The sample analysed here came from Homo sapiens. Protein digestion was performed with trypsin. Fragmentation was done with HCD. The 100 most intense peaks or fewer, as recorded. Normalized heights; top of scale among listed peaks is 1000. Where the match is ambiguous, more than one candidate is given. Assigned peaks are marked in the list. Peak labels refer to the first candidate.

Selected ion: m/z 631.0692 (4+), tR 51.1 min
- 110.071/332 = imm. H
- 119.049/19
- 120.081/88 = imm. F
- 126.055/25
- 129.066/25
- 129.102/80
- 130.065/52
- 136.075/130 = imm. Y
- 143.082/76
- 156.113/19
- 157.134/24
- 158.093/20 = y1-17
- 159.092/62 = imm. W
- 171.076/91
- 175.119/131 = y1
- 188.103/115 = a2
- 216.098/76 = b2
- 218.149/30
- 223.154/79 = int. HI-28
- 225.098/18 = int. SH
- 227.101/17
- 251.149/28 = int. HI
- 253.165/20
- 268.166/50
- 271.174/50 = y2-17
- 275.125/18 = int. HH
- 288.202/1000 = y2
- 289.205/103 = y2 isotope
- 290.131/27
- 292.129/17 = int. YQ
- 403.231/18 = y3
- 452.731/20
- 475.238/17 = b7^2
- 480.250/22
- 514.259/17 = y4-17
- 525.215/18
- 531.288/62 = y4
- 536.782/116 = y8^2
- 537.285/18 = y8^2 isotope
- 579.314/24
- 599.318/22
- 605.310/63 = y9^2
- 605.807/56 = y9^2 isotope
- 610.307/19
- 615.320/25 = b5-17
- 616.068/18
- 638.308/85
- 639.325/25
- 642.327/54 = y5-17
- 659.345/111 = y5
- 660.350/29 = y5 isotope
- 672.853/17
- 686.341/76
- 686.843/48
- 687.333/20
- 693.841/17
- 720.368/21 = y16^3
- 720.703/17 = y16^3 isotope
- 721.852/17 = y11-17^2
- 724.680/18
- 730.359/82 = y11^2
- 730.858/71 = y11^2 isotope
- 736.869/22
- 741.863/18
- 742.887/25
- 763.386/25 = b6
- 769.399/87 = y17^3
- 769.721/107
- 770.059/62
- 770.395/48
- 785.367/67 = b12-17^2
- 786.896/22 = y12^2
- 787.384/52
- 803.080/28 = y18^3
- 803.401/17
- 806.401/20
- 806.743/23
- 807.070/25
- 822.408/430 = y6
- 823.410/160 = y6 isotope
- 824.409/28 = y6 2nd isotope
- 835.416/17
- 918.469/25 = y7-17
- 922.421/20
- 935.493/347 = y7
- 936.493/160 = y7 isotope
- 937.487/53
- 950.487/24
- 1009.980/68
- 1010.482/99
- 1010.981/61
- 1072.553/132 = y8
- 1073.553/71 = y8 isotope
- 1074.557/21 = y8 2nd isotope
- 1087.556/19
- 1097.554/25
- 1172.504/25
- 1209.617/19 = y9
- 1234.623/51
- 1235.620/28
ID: NTFLRMWIYSHHIYQQDLR - 99%
Modified residues: none; Formula: C116H169N33O29S; Monoisotopic mass: 2520.2485 Da; Precursor error: -0.3 ppm; Explained intensity: 71%; Backbone bonds with an ion: 15 of 18; Observed mass: 2520.248 Da